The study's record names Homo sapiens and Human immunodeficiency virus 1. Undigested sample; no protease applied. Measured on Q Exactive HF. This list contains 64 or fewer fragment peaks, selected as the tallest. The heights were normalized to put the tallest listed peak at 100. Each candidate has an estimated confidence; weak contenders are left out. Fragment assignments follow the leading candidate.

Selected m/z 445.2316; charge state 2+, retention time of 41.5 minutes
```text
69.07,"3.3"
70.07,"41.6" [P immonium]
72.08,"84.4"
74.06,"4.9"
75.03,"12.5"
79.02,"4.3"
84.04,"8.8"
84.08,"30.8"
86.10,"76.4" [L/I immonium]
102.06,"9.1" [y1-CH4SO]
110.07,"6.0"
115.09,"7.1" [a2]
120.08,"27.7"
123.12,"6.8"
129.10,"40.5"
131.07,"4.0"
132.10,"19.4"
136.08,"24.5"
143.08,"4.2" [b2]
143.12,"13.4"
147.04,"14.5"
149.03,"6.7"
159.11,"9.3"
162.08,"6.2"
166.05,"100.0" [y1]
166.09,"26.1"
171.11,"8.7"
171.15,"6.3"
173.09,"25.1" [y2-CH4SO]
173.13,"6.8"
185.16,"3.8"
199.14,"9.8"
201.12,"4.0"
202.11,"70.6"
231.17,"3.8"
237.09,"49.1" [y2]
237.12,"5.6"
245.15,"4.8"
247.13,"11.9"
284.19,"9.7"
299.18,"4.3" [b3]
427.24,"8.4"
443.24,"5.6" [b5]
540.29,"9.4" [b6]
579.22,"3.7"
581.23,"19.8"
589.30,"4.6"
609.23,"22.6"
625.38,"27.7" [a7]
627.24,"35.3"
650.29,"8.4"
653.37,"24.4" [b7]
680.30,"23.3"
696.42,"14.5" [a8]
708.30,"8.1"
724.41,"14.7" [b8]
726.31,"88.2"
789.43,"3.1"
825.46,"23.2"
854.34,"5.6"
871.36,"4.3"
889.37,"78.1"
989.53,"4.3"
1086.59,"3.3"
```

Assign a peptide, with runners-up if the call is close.
AARSGPLAM[+15.9949]
Match confidence: 0.99
Close rivals: -

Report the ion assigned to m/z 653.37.
m/z 653.37 corresponds to b7, i.e. the first 7 residues (AARSGPL), charge 1+.